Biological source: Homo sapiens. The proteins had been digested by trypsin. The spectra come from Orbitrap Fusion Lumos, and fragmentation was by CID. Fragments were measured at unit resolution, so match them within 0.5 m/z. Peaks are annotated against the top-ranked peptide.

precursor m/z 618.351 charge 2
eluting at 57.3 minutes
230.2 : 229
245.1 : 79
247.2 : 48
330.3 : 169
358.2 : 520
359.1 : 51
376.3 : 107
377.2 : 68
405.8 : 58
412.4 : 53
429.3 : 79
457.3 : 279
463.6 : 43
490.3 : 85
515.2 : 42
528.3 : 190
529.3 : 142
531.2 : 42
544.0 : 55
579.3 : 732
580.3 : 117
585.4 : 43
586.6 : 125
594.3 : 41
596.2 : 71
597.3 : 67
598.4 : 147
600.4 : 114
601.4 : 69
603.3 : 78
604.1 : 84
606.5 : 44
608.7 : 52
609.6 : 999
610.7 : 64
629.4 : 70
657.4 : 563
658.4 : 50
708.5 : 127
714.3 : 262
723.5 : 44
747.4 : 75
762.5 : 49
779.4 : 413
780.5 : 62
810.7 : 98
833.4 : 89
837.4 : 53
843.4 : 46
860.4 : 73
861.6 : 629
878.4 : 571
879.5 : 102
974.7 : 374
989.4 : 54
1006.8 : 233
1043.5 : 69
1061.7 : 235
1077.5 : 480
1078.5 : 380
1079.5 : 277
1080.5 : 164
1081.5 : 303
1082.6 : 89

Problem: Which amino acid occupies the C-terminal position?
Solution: Residue: arginine (R).

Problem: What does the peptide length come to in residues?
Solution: 9 residues long.

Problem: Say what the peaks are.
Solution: y2-NH3 (245.1); a1 (330.3); b1 (358.2); b1 M+1 (359.1); a2 (429.3); b2 (457.3); b3 (528.3); y5 (579.3); y5 M+1 (580.3); precursor-H2O²⁺ (609.6); a4 (629.4); b4 (657.4); b4 M+1 (658.4); y6 (708.5); b5 (714.3); y7-NH3 (762.5); y7 (779.4); y7 M+1 (780.5); a6 (833.4); b6-H2O (843.4); y8-H2O (860.4); b6 (861.6); y8 (878.4); y8 M+1 (879.5); b7 (974.7); b8-H2O (1043.5); b8 (1061.7)

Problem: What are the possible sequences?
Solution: (+229.16)-QVAEGFISR
Confidence: near certain

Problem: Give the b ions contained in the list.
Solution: b1, b2, b3, b4, b5, b6, b7 and b8.

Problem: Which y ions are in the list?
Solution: y5, y6, y7 and y8.

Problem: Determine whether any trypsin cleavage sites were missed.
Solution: No missed cleavages.